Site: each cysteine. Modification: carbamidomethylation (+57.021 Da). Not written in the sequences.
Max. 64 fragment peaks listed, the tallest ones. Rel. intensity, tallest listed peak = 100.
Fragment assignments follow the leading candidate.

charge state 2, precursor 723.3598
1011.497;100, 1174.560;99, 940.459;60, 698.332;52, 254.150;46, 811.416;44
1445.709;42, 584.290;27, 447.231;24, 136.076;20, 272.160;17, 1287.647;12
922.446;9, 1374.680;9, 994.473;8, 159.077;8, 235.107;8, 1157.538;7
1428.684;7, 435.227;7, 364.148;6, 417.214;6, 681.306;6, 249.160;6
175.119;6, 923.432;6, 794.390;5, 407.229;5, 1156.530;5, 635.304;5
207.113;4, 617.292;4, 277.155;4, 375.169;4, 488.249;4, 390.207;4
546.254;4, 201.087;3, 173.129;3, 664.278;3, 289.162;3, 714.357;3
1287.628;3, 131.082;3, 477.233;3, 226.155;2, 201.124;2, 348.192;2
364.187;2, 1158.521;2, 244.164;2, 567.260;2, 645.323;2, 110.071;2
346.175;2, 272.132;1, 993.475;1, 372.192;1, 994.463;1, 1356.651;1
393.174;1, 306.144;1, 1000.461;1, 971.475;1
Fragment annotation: y1+ 175.12, y2+ 289.16, y3+ 390.21, y4+ 447.23, y5+ 584.29, y6+ 698.33, y7+ 811.42, y8+ 940.46, y9+ 1011.50, y10+ 1174.56, y11+ 1287.65, y12+ 1374.68, b2+ 159.08, b3+ 272.16, b4+ 435.23, b6+ 635.30, y2-NH3+ 272.13, y5-NH3+ 567.26, y6-NH3+ 681.31, y7-NH3+ 794.39, y8-H2O+ 922.45, y8-NH3+ 923.43, y9-NH3+ 994.47, b3-H2O+ 254.15, b4-H2O+ 417.21, b5-H2O+ 488.25, b6-H2O+ 617.29, a2+ 131.08, a3+ 244.16, a4+ 407.23, prec-H2O++ 714.36, prec+ 1445.71, int SI-CO 173.13, int AE 201.09, int SI 201.12, int YA-CO 207.11, int YA 235.11, int IY-CO 249.16, int IY 277.16, int SIY-H2O 346.18, int IYA 348.19, int YAE 364.15, int SIY 364.19, int IYAE 477.23, immonium H 110.07, immonium Y 136.08
ID: ASIYAEINHGTNR - secure
Modifications: none | Precursor mass error: -0.6 ppm | Share of listed intensity explained: 93% | Bond coverage: 12 of 12 | Protein: Variant surface glycoprotein MITAT 1.2 (P26332) | Location: 75-87 | Precursor neutral mass: 1444.705 Da | Residues whose order the peaks leave open: none

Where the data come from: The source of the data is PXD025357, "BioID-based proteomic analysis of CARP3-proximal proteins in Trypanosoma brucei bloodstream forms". Origin (species): Trypanosoma brucei. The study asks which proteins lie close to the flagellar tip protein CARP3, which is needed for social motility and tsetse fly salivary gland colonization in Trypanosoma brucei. Peptides were generated by digestion with trypsin. The data come from Q Exactive. Peaks come from MaxQuant's processed lists, in which most multiply charged fragments are given as 1+.